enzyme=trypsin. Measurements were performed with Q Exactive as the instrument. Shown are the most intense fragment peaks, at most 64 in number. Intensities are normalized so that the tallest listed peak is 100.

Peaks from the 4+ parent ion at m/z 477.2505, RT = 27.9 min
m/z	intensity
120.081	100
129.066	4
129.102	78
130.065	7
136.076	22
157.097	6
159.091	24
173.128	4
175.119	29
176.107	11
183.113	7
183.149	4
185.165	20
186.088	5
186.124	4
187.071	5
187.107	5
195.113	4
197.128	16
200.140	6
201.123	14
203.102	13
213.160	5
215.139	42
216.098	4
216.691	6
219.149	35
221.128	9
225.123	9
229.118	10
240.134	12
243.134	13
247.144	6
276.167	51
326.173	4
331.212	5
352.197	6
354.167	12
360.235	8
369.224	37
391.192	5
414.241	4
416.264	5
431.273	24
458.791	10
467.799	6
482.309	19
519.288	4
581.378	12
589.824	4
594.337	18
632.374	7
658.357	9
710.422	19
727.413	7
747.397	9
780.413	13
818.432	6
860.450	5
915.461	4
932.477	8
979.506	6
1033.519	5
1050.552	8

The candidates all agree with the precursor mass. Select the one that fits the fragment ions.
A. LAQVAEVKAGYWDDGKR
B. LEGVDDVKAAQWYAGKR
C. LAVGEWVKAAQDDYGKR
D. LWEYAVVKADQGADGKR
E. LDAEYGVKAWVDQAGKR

B, namely LEGVDDVKAAQWYAGKR. Totals of matched b and y ions: 3 for A, 9 for B, 2 for C, 3 for D and 4 for E.

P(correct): 99%
Fragment ions: {"a2+": 215.139, "y1+": 175.119, "y4+": 431.273, "immonium W": 159.091, "immonium Y": 136.076, "y5+": 594.337, "y6+": 780.413, "b2+": 243.134, "b2-H2O+": 225.123, "y3+": 360.235, "y9+": 1050.552, "y8+": 979.506, "y9-NH3+": 1033.519, "y10++": 589.824, "y4-NH3+": 414.241}